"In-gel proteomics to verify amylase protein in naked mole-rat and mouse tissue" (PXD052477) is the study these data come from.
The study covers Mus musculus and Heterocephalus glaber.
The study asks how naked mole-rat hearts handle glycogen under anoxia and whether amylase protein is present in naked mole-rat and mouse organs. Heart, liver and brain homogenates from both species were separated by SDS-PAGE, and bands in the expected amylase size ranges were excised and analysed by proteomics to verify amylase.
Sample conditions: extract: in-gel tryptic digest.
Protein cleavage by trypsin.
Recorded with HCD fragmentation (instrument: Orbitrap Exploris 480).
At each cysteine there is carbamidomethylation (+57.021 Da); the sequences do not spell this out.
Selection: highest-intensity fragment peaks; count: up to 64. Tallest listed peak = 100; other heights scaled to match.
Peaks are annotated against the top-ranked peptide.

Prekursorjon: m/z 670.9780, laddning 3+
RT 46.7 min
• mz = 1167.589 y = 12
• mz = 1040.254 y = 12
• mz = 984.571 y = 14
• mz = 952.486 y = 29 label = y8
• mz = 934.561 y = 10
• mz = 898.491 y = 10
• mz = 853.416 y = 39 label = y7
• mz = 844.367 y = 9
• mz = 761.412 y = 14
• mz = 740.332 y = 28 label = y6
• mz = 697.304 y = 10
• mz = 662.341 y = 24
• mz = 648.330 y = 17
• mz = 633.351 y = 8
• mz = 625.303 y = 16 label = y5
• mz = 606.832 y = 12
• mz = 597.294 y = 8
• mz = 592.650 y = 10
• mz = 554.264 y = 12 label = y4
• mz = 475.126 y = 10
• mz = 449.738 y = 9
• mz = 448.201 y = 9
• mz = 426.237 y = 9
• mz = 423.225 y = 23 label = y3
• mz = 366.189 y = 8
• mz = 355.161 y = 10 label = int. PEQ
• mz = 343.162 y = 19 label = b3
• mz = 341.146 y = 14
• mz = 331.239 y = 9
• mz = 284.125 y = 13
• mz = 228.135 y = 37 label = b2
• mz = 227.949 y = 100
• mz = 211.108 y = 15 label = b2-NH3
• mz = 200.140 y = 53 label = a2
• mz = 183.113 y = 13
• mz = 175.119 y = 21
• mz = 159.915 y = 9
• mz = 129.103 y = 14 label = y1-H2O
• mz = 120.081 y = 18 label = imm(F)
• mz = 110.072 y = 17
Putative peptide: NLDPEQM(ox)SQVLDAMFEK
Confidence: 0.99
Mods: oxidation on M7
Theoretical neutral mass: 2009.9074 Da
Share of listed intensity explained: 43%
Cleavages seen: 8 of 16
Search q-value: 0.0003